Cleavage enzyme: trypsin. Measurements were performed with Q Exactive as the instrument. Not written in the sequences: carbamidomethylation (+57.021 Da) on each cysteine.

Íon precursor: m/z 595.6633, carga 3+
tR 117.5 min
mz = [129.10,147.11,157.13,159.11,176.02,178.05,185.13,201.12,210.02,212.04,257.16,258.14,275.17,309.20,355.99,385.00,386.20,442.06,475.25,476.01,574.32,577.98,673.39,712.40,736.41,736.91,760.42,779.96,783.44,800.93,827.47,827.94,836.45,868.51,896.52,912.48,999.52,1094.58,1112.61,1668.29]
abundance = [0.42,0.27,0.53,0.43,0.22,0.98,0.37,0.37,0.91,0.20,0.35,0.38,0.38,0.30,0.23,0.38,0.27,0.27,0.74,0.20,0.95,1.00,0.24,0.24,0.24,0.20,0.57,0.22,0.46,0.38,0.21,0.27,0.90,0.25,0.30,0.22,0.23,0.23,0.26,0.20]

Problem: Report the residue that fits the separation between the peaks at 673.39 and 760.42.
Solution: The distance between the peaks is 87.03, which fits the residue mass of serine (S), 87.03.

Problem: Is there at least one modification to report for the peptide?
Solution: No.

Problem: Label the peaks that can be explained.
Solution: y1-H2O (129.10); y1 (147.11); a2 (157.13); b2 (185.13); y2-H2O (257.16); y2-NH3 (258.14); y2 (275.17); y3-H2O (386.20); y4 (475.25); y5 (574.32); y6 (673.39); b6 (712.40); y13 2+ (736.41); y7 (760.42); b7 (783.44); y14 2+ (800.93); y15-NH3 2+ (827.94); y15 2+ (836.45); b8 (896.52); b10-H2O (1094.58); b10 (1112.61)

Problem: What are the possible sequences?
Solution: IAELREALESVVAEQK
Reliability: 99%

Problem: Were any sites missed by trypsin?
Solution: No cut occurred after R5, so the count is 1.